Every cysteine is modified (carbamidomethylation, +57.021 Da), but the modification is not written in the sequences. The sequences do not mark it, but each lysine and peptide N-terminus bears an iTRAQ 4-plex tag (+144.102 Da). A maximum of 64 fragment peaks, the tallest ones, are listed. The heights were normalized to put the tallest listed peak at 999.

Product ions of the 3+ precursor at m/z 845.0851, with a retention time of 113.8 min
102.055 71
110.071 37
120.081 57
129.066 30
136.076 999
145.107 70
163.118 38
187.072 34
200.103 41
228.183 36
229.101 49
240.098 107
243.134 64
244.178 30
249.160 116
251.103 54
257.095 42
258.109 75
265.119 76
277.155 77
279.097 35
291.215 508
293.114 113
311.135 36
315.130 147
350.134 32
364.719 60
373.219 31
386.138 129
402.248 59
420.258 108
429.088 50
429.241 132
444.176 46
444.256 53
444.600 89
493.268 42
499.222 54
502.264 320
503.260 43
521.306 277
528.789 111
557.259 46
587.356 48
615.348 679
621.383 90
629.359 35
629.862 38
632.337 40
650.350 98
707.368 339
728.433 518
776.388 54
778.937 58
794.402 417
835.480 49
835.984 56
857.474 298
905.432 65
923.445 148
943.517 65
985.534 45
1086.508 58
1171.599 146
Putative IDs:
* VEEILEQADYLYESGETEK: 0.99
Monoisotopic mass: 2532.2363 Da | Intensity explained: 81% | Backbone bonds with an ion: 16 of 18 | Species: Homo sapiens
Peak labels:
* 136.076 = Imm-Y
* 615.348 = b4
* 728.433 = b5
* 291.215 = y1
* 794.402 = y6
* 707.368 = y5
* 502.264 = b3
* 857.474 = b6
* 521.306 = y3
* 923.445 = y7
* 315.130 = internal QAD
* 1171.599 = b9
* 249.160 = internal YL-28
* 293.114 = internal YE
* 420.258 = y2
* 240.098 = internal EQ-18
* 650.350 = y4
* 277.155 = internal YL
* 265.119 = internal YE-28
* 258.109 = internal EQ
* 102.055 = Imm-E
* 145.107 = cleaved tag
* 905.432 = y7-18
* 243.134 = internal EI
* 402.248 = y2-18
* 1086.508 = y8
* 251.103 = internal DY-28
* 776.388 = y6-18
* 587.356 = a4
* 444.176 = internal EQAD
* 985.534 = b7
* 503.260 = b3 M+1
* 200.103 = internal QA
* 632.337 = y4-18
* 279.097 = internal DY
* 187.072 = internal AD
* 350.134 = internal ADY
* 373.219 = b2
* 244.178 = b1

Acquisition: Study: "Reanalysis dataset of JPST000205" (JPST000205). Derived from Homo sapiens. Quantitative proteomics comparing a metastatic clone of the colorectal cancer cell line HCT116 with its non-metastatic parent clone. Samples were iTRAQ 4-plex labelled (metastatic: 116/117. Sample details: strain: HCT116; material: cells; health: colorectal cancer; itraq mix: metastatic clone (116, 117) vs non-metastatic parent clone (114, 115). Proteolytic enzyme: trypsin. Spectrometer: LTQ Orbitrap Velos.